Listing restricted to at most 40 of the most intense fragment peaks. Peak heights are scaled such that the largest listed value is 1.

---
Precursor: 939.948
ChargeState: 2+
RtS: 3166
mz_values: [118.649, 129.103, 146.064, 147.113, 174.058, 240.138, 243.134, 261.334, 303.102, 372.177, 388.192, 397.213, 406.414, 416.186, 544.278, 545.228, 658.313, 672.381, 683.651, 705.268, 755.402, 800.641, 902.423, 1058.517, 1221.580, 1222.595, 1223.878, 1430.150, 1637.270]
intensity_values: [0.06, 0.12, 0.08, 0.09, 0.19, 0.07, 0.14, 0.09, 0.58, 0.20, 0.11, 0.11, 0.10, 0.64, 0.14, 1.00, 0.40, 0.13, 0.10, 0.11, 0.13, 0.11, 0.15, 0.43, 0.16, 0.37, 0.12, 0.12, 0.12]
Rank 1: (ac)-MELELYGVDDKFYSK, probability 99%
Modifications: acetylation on the N-terminus
Formula: C86H127N17O28S
Backbone bonds with an ion: 10 of 14
Protein: Tubulin-folding cofactor B (TBCB, Q99426)
Precursor neutral mass: 1877.881 Da
Stretches of unproven order: G7-V8, D9-K11, Y13-S14
Peak annotations:
  147.113 y1
  397.213 y3
  544.278 y4
  902.423 y7
  1058.517 y9
  1221.580 y10
  174.058 b1
  303.102 b2
  416.186 b3
  545.228 b4
  658.313 b5
  129.103 y1-H2O
  146.064 a1
  388.192 a3
  243.134 internal EL
  372.177 internal ELE

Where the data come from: Source species: Homo sapiens. Precursor fragmentation: HCD.